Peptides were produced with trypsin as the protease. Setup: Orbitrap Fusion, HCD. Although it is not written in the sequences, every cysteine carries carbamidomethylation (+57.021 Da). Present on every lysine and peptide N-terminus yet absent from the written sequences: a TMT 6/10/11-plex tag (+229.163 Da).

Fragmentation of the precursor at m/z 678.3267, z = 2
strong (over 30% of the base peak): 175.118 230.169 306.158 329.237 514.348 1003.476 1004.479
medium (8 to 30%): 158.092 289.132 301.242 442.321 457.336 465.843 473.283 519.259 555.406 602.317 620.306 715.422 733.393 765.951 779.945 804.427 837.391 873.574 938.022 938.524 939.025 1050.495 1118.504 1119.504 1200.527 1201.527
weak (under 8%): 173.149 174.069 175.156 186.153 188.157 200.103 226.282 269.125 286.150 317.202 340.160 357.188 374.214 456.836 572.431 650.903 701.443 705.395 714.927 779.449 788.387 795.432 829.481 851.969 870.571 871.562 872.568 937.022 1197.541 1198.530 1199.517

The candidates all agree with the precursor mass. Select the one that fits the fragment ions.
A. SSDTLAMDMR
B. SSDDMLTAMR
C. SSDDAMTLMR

Answer: A

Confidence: 99%
Interpreted peaks:
158.092: y1-17
175.118: y1
230.169: intact tag
289.132: y2-17
306.158: y2
317.202: b1
519.259: b3
620.306: b4
705.395: a5
733.393: b5
804.427: b6
837.391: y7
1050.495: b8